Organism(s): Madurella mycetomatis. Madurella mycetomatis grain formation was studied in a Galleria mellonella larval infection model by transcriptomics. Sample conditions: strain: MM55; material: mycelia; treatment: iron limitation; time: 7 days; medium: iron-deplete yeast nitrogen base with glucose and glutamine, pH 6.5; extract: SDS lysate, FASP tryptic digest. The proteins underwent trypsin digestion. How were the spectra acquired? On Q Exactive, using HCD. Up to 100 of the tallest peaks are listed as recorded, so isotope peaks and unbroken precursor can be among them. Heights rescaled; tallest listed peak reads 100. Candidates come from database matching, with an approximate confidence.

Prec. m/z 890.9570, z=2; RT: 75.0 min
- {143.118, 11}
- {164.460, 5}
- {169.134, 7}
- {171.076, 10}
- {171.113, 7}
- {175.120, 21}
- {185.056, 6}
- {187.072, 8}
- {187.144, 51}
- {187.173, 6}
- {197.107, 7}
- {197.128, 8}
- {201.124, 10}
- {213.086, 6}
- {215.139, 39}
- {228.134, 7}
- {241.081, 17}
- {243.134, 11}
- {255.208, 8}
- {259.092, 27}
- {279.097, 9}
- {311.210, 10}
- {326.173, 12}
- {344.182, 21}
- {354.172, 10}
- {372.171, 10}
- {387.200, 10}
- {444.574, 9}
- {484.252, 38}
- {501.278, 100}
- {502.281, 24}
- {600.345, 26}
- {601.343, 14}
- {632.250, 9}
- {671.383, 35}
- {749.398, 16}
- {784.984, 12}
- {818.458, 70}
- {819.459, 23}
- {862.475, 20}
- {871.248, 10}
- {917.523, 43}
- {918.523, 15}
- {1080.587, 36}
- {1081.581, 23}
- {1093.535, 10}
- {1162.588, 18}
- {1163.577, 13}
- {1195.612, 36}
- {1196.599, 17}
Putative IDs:
1) TLEELDYVFAVPTQR [99%]
Elemental formula: C81H125N19O26 | Calculated monoisotopic mass: 1779.9043 Da | Error: -2.7 ppm | Matched intensity: 75% | Cleavages seen: 10 of 14 | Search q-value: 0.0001 | Protein match: Polyol transporter 1 (MMYC01_202523, A0A175W7S7) | Protein positions: 572-586 | Neutral mass: 1779.899 Da | Residues the ladder does not order: T1-L2, E4-L5, P12-Q14
Ions assigned: 175.120 y1, 501.278 y4, 600.345 y5, 671.383 y6, 818.458 y7, 917.523 y8, 1080.587 y9, 1195.612 y10, 215.139 b2, 344.182 b3, 387.200 y3-17, 484.252 y4-17, 197.128 b2-18, 326.173 b3-18, 187.144 a2, 143.118 AV-28 internal, 171.113 AV internal, 241.081 EE-18 internal, 243.134 LE internal, 259.092 EE internal, 279.097 DY internal, 502.281 y4 13C, 601.343 y5 13C, 819.459 y7 13C, 918.523 y8 13C, 1081.581 y9 13C